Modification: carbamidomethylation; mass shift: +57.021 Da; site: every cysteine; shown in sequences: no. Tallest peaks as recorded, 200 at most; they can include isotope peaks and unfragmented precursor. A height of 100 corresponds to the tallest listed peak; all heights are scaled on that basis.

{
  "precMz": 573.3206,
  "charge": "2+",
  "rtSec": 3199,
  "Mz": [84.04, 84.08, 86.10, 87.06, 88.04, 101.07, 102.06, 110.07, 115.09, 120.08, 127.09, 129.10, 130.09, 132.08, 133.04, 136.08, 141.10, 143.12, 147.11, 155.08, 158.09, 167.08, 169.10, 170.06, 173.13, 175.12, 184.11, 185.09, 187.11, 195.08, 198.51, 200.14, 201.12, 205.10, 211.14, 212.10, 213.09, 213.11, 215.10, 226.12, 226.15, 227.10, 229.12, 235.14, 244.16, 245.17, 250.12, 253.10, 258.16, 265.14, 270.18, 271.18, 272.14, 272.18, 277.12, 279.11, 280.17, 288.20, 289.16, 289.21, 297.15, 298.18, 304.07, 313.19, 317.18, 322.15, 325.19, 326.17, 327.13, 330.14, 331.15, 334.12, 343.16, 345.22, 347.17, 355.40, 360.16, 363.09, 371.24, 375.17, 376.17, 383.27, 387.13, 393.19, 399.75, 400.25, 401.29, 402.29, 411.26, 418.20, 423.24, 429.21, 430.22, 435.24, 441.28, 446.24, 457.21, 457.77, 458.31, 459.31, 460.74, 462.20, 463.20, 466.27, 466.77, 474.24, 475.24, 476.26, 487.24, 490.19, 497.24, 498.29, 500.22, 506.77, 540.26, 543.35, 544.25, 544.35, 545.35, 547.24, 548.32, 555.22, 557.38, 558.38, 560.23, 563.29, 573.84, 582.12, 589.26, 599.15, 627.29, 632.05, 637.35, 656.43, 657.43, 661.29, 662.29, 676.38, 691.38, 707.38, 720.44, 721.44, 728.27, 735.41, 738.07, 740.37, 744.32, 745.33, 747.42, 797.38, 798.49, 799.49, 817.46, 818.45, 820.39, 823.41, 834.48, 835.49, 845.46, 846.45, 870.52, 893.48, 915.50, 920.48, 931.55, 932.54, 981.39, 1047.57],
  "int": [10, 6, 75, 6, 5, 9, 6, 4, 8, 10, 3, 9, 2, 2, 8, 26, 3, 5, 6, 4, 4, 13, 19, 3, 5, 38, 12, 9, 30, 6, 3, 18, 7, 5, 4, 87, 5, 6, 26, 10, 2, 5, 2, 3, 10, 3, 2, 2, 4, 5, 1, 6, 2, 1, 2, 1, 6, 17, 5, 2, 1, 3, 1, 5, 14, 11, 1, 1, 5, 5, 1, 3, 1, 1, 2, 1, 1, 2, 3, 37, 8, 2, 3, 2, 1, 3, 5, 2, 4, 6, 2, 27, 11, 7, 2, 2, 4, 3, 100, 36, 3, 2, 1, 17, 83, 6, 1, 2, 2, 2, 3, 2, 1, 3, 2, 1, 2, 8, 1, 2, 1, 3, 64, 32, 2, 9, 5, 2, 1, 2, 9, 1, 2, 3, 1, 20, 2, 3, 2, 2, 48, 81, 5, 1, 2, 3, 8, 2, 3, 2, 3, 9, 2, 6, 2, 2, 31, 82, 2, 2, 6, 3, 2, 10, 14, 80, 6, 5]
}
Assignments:
mz,ion
86.10,immonium L/I
87.06,immonium N
88.04,immonium D
136.08,immonium Y
158.09,y1-NH3
175.12,y1
187.11,a2
215.10,b2
270.18,VGI internal
271.18,y2-NH3
288.20,y2
289.21,y2 iso1
327.13,DPN internal
375.17,PNY internal
376.17,PNY internal iso1
383.27,VGIL internal
401.29,y3
402.29,y3 iso1
441.28,y4-NH3
457.77,y8-NH3^2
458.31,y4
459.31,y4 iso1
466.27,y8^2
474.24,PNYV internal
475.24,PNYV internal iso1
490.19,DPNY internal
557.38,y5
558.38,y5 iso1
589.26,b5
720.44,y6
817.46,y7-NH3
834.48,y7
931.55,y8
Plausible peptides:
1) VDPNYVGILR [0.99]
PTMs: none | Error: +2.3 ppm | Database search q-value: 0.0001 | Source protein: UBC core domain-containing protein (SMACR_03355, A0A8S8ZEU0) | Organism: Sordaria macrospora | Observed mass: 1144.627 Da

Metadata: The sample material stems from Sordaria macrospora. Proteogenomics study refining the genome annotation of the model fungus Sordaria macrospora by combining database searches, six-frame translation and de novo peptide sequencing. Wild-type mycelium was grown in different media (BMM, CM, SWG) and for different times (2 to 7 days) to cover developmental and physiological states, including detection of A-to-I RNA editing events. Recorded for this sample: strain: R19027 (wild type); genotype: wild type; genome: PRJNA391581; material: mycelium; time: 7 days; medium: BMM liquid medium; method: trypsin digestion, pH 8. The proteins underwent trypsin digestion.